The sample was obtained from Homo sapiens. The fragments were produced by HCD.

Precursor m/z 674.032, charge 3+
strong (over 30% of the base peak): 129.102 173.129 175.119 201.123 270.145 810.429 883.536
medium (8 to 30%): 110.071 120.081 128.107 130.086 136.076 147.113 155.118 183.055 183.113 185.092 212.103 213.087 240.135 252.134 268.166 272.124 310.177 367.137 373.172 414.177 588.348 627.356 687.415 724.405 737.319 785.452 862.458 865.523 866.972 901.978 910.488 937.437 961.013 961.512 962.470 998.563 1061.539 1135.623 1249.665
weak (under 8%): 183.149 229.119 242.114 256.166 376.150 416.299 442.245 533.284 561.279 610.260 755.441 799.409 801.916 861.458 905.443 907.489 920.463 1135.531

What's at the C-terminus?
K, that is, lysine.

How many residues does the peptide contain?
It has 19 residues.

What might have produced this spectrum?
VTSIGDVVNHDPVVGDRLK 99%

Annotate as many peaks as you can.
ion	m/z
y1	147.113
y3	416.299
y5	588.348
y6	687.415
y8	883.536
y9	998.563
y10	1135.623
y11	1249.665
y13^2	724.405
y15^2	810.429
y16^2	866.972
y17^2	910.488
y18^2	961.013
b2	201.123
y1-18	129.102
y1-17	130.086
y8-18	865.523
y15-17^2	801.916
y17-17^2	901.978
b2-18	183.113
b3-18	270.145
a2	173.129
int. DP-28	185.092
int. DP	213.087
int. VVG	256.166
int. GDV	272.124
int. NHD	367.137
int. SIGD	373.172
int. GDRL	442.245
immonium H	110.071
y18^2 isotope	961.512

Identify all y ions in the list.
y1, y3, y5, y6, y8, y9, y10, y11, y13, y15, y16, y17 and y18.

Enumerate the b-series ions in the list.
b2.

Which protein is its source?
Glycogen phosphorylase, brain form (PYGB, P11216), residues 624 to 642.

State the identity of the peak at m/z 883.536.
The peak at m/z 883.536 comes from y8, that is, the last 8 residues (PVVGDRLK), charge 1+.